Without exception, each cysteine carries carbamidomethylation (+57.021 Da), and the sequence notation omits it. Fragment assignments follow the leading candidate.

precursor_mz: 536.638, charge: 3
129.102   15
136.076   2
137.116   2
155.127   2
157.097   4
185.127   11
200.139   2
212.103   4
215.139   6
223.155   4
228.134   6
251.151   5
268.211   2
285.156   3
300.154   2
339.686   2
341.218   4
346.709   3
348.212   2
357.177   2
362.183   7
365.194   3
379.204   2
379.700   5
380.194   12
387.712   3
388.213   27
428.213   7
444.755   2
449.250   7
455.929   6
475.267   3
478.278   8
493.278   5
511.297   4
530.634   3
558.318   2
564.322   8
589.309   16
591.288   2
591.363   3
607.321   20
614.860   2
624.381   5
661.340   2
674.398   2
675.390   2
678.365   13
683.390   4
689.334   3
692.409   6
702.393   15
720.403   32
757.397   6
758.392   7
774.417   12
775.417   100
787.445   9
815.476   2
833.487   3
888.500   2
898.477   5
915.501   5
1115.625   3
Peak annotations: 185.127 y1, 200.139 int(IN-CO), 212.103 int(PN), 215.139 a2, 223.155 int(LH-CO), 228.134 int(IN), 251.151 int(LH), 300.154 y2, 339.686 y5++, 341.218 int(INL), 348.212 int(PNK(+8)), 362.183 b3-H2O, 365.194 int(HIN), 379.204 y6-H2O++, 379.700 y6-NH3++, 380.194 b3, 388.213 y6++, 428.213 y3, 444.755 y7++, 455.929 y11+++, 475.267 b4-H2O, 478.278 int(LHIN), 493.278 b4, 530.634 parent-H2O+++, 558.318 y9++, 564.322 y4, 589.309 b5-H2O, 607.321 b5, 614.860 y10++, 661.340 y5-NH3, 678.365 y5, 683.390 y11++, 692.409 a6, 702.393 b6-H2O, 720.403 b6, 758.392 y6-NH3, 775.417 y6, 815.476 b7-H2O, 833.487 b7, 888.500 y7, 1115.625 y9
Hits: {"ELHINLIPNK(+8)QDR(+10)": 0.99}
Elemental formula: C57[13C]12H116N16[15N]6O21 | Calculated mass: 1606.8910 Da | Protein: Heat shock protein HSP 90-alpha (HSP90AA1, P07900) | Residues: 75-87 | Organism: Homo sapiens | Measured neutral mass: 1606.892 Da

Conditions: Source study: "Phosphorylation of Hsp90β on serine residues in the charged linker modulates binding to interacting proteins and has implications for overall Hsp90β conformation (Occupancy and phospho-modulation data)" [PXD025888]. The specimen is from Homo sapiens. The peptides were measured on Orbitrap Fusion.